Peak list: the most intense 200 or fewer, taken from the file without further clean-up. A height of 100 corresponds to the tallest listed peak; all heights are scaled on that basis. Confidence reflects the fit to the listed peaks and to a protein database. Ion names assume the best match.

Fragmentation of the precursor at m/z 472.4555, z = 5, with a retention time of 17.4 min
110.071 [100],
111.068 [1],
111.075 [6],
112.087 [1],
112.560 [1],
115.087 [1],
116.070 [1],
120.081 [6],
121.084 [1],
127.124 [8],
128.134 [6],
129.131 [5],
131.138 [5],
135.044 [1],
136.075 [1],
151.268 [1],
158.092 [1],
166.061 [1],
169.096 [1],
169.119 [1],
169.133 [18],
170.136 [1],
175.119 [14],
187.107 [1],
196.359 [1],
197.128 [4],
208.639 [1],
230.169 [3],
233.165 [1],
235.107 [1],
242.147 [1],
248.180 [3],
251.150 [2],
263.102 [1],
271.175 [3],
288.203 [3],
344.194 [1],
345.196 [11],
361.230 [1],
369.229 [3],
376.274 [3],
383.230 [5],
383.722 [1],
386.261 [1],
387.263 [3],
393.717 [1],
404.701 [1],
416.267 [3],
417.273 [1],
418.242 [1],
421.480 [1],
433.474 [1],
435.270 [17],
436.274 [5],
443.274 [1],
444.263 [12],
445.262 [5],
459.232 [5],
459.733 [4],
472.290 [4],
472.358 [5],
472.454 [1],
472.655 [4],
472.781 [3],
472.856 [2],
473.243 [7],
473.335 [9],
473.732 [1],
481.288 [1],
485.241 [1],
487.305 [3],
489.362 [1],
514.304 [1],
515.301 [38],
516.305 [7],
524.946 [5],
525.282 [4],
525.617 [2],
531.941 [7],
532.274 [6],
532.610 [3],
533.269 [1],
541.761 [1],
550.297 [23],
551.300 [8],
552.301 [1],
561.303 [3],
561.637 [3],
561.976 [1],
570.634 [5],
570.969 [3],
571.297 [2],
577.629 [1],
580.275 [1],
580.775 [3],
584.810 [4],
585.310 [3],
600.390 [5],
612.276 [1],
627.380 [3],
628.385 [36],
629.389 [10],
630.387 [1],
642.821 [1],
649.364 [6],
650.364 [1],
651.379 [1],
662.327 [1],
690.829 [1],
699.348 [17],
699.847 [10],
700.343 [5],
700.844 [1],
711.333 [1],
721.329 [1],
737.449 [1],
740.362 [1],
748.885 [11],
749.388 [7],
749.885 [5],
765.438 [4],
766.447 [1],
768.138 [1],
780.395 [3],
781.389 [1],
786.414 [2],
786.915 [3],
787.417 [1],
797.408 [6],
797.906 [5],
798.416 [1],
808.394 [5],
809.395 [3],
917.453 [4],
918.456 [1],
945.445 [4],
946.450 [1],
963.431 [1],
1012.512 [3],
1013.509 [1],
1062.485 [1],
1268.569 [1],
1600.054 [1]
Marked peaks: y1 +R at 175.12; y2 +L at 288.20; y3 +F at 435.27; y4 +D at 550.30; y5 +V at 649.36; y6++ +H at 393.72; y8 +PE at 1012.51; y9++ +R at 584.81; y11++ +ND at 699.35; y12++ +V at 748.89; y13++ +P at 797.41; y13+++ at 531.94; y14+++ +H at 577.63; b1 +(tmt)-D at 345.20; b2 +V at 444.26; b3 +A at 515.30; b4 +L at 628.39; b5 +H at 765.44; b5++ at 383.23; b7++ +PV at 481.29; b12++ at 786.92; b12+++ at 524.95; b13+++ +H at 570.63; y1-NH3 at 158.09; y2-NH3 at 271.18; y3-NH3 at 418.24; y4-NH3 at 533.27; y11-NH3++ at 690.83; y12-NH3++ at 740.36; a2 at 416.27; a3 at 487.31; a4 at 600.39; a5 at 737.45; precursor^5 at 472.45; internal-PV-CO at 169.13; internal-PV at 197.13; internal-DF-CO at 235.11; internal-LH at 251.15; internal-DF at 263.10; immonium H at 110.07; immonium R-NH3 at 112.09; immonium F at 120.08; tag ion at 230.17; reporter ion at 127.12; reporter ion at 128.13; reporter ion at 129.13; reporter ion at 131.14; immonium H isotope at 111.08; immonium F isotope at 121.08; internal-PV-CO isotope at 170.14; a2 isotope at 417.27; y3 isotope at 436.27; b2 isotope at 445.26; b3 isotope at 516.31; b12+++ isotope at 525.28; b12+++ 2nd isotope at 525.62; y13+++ isotope at 532.27; y13+++ 2nd isotope at 532.61; y4 isotope at 551.30; y4 2nd isotope at 552.30; b13+++ isotope at 570.97; y9++ isotope at 585.31; b4 isotope at 629.39; b4 2nd isotope at 630.39; y5 isotope at 650.36; y11++ isotope at 699.85; y11++ 2nd isotope at 700.34; y11++ 3rd isotope at 700.84; y12++ isotope at 749.39; y12++ 2nd isotope at 749.89; b5 isotope at 766.45; b12++ isotope at 787.42; y13++ isotope at 797.91; y8 isotope at 1013.51
Assignment: (tmt)-DVALHPVNDRPEHVDFLR 99%
PTMs: a TMT 6/10/11-plex tag on the N-terminus
Molecular formula: C102[13C]4H165N30[15N]O30
Intensity explained: 80%
Cleavages seen: 15 of 17
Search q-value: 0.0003
From protein: Large ribosomal subunit protein bL25 (rplY, A0A222EUH0)
Location: 79-96
Species: Qipengyuania flava
Precursor neutral mass: 2357.241 Da

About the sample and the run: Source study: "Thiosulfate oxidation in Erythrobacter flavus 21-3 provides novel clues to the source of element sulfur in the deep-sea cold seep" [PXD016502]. Source species: Qipengyuania flava. Experimental condition: strain: 21-3; genome: CP032228; material: cells; genotype: wild type; medium: 2216E marine broth in artificial seawater. Enzyme used for proteolysis: trypsin. The fragmentation method was HCD, and the measurements were made on Q Exactive Plus.